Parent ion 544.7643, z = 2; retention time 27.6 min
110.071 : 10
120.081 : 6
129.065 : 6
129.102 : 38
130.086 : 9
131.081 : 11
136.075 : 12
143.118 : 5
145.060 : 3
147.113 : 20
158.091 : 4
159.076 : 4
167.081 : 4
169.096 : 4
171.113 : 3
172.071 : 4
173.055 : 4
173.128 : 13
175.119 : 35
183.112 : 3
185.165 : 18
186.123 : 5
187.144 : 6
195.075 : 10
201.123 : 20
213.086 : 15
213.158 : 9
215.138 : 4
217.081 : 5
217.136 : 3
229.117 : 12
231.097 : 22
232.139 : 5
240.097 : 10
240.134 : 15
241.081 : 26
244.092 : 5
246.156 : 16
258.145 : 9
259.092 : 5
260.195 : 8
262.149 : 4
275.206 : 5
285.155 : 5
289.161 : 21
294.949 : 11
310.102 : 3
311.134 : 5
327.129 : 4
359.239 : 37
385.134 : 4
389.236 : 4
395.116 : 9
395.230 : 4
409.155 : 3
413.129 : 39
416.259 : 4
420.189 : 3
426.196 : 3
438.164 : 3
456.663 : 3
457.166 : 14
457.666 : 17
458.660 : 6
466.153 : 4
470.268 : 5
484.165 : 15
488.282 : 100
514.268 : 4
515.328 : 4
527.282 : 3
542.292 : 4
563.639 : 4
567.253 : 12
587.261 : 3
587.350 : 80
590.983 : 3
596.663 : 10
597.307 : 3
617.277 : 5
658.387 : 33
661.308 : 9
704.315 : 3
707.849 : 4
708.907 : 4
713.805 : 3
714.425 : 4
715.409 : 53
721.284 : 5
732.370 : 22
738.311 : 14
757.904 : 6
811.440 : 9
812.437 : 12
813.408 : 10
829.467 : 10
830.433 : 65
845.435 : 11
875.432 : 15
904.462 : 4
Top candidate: EEN(+0.98)GAVEIAR 99%
PTMs: deamidation on N3
Elemental formula: C44H73N13O19
Theoretical neutral mass: 1087.5146 Da
Precursor error: -0.5 ppm
From protein: cAMP-dependent protein kinase type II-beta regulatory subunit (PRKAR2B, P31323)
Position in protein: 334-343
Species: Homo sapiens
Residues the ladder does not order: none
Annotated peaks: {"175.12": "y1", "246.16": "y2", "359.24": "y3", "488.28": "y4", "587.35": "y5", "658.39": "y6", "715.41": "y7", "830.43": "y8", "259.09": "b2", "158.09": "y1-17", "470.27": "y4-18", "813.41": "y8-17", "241.08": "b2-18", "413.13": "b4-18", "484.17": "b5-18", "231.10": "a2", "129.07": "GA internal", "143.12": "AV-28 internal", "145.06": "N(+0.98)G-28 internal", "171.11": "AV internal", "173.06": "N(+0.98)G internal", "201.12": "VE-28 internal", "229.12": "VE internal", "244.09": "N(+0.98)GA internal"}

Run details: The sample analysed here came from Homo sapiens. Fragmentation type: HCD.